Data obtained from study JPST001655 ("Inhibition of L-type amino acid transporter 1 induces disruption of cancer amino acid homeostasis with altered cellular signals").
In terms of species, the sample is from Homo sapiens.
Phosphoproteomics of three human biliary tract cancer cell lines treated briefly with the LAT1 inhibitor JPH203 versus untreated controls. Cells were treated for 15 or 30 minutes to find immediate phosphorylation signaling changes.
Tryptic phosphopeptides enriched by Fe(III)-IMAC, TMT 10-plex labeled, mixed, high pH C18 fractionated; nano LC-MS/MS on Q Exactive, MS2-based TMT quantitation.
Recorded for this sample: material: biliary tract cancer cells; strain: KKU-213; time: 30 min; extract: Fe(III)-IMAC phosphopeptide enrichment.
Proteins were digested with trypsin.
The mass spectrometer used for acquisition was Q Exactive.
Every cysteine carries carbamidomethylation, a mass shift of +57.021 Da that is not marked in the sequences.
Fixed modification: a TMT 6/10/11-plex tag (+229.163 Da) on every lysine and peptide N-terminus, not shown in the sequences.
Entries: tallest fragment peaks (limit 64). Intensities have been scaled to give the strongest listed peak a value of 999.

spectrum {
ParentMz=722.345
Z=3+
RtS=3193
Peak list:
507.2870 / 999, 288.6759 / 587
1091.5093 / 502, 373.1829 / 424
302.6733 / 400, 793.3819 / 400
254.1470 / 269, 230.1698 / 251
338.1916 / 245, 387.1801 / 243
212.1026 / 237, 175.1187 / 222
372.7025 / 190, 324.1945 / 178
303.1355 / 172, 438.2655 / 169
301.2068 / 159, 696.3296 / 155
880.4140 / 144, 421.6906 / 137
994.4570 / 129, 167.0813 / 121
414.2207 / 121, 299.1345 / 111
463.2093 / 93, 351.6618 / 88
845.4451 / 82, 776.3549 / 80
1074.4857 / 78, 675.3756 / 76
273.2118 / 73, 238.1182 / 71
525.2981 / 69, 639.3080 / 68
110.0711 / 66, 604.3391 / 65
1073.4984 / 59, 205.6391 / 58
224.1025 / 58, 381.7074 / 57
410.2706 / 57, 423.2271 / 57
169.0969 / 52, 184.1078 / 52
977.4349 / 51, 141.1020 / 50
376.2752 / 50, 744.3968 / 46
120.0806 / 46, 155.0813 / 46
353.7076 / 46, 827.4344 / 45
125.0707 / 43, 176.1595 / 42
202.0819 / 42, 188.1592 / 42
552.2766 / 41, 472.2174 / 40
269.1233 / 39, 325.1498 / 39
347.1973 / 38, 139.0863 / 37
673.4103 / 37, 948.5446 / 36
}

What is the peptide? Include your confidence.
1. AHS(+79.97)PASTLPNSPGSTFER, 0.99

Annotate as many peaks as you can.
110.07 imm(H) | 120.08 imm(F) | 141.10 internal PA-CO | 155.08 internal PG | 169.10 internal PA | 175.12 y1 | 184.11 internal PN-CO | 202.08 internal NS | 212.10 internal PN | 230.17 intact tag | 254.15 b3-H3PO4++ | 273.21 a1 | 299.13 internal PNS | 301.21 b1 | 302.67 b4-H3PO4++ | 303.14 b3++ | 338.19 b5-H3PO4++ | 351.66 b4++ | 381.71 b6-H3PO4++ | 387.18 b5++ | 410.27 a2 | 421.69 b6-H2O++ | 438.27 b2 | 472.22 b7-H2O++ | 507.29 b3-H3PO4 | 552.28 y4 | 604.34 b4-H3PO4 | 639.31 y5 | 675.38 b5-H3PO4 | 696.33 y6 | 776.35 y7-NH3 | 793.38 y7 | 880.41 y8 | 977.43 y9-NH3 | 994.46 y9 | 1073.50 y10-H2O | 1074.49 y10-NH3 | 1091.51 y10

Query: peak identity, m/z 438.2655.
The ion b2 accounts for m/z 438.2655: the first 2 residues (AH), charge 1+.

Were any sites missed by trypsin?
No.

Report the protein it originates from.
Collagen alpha-1(XVII) chain (COL17A1, Q9UMD9), residues 83 to 100.